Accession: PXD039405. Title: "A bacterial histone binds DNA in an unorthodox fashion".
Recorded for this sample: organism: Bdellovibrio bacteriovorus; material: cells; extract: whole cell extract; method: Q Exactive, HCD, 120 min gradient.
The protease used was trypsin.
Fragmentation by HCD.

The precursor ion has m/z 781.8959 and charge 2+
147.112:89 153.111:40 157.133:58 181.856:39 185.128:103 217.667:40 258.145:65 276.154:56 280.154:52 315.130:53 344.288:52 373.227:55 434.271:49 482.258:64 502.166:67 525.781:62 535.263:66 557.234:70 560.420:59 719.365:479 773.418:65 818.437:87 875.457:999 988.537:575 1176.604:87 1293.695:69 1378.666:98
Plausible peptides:
  LASDGMIGVGTTSPTR | 0.90
Mods: none | Elemental formula: C64H111N19O24S | Calculated monoisotopic mass: 1561.7770 Da | Bond coverage: 6 of 15 | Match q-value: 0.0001 | Protein's organism: Bdellovibrio bacteriovorus | Precursor neutral mass: 1561.777 Da | Residues whose order the peaks leave open: L1-A2, S3-D4, G5-M6, G10-R16
Fragment matches: 157.133 is a2 | 185.128 is b2 | 258.145 is int(VGT) | 557.234 is b6-H2O | 719.365 is y7 | 818.437 is y8 | 875.457 is y9 | 988.537 is y10 | 1176.604 is y12 | 1378.666 is y14